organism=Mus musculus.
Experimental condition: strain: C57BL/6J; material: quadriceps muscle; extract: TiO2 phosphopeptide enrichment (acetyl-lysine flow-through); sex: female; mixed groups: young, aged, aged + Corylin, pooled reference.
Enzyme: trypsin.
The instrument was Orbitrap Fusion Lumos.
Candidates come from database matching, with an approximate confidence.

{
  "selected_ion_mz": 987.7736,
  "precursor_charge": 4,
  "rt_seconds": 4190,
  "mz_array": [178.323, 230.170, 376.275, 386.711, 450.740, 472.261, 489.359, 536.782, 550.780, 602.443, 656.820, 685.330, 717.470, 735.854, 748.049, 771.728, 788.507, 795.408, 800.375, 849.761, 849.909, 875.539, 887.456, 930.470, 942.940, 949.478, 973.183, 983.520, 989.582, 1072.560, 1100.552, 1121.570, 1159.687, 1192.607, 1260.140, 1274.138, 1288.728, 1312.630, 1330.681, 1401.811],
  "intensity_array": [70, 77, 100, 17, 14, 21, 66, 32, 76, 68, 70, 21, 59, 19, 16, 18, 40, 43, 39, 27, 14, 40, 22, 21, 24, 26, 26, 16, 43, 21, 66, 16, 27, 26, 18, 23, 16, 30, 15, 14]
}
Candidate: (tmt)-QREEQAEPDGTEVADK(tmt)AAYLQ(deam)GLNSADLLK(tmt) - 80% or (tmt)-QREEQAEPDGTEVADK(tmt)AAYLQGLNSADLLK(tmt) isolated at M+1 - 20%
Taxon: Mus musculus
Ions assigned, taking the likeliest candidate: 376.275 [y1]; 230.170 [cleaved tag]; 550.780 [b7^2+]; 656.820 [b9^2+]; 602.443 [y3]; 1100.552 [b7]; 489.359 [y2]; 717.470 [y4]; 795.408 [b18^3+]; 989.582 [y7]; 788.507 [y5]; 875.539 [y6]; 800.375 [b12^2+]; 1312.630 [b9]; 849.761 [b19^3+]; 1159.687 [y9]; 1192.607 [b18^2+]; 949.478 [b22^3+]; 942.940 [b15^2+]; 1274.138 [b19^2+]; 887.456 [b20^3+]; 1072.560 [a7]; 685.330 [b10^2+]; 930.470 [b21^3+]; 735.854 [b11^2+]; 771.728 [b17^3+]; 386.711 [b4^2+]; 983.520 [prec-17^4+]; 1288.728 [y10]; 1121.570 [b16^2+]; 748.049 [b16^3+]; 1330.681 [b20^2+]; 849.909 [b13^2+]; 450.740 [b5^2+]; 1401.811 [y11]